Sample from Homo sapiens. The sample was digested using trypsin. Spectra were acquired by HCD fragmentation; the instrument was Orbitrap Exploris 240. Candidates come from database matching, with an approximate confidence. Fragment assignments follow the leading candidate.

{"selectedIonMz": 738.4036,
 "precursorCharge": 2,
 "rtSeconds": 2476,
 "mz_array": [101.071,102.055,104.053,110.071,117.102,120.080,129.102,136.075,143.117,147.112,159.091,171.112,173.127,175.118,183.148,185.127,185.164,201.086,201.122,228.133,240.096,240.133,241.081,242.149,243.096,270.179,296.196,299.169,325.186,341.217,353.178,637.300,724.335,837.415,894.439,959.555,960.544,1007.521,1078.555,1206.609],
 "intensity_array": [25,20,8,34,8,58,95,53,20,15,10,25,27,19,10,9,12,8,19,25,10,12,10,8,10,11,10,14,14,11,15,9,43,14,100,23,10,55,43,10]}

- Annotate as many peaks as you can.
  175.118 y1
637.300 y5
724.335 y6
837.415 y7
894.439 y8
1007.521 y9
1078.555 y10
1206.609 y11
171.112 b2
270.179 b3
143.117 a2
173.127 LS-CO internal
185.127 AL internal
201.122 LS internal
228.133 VQ internal
242.149 ALG internal
299.169 VQA internal
341.217 LVQ internal
101.071 immonium Q
120.080 immonium F

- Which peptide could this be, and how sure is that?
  {"GLVQALGLSNFNSR": "99%"}

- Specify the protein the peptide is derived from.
  Aldo-keto reductase family 1 member A1 (AKR1A1, P14550), residues 154 to 167.

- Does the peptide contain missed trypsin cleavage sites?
  Zero missed sites.

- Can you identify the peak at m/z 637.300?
  Ion: y5. m/z: 637.300. Corresponds to the last 5 residues (NFNSR), charge 1+.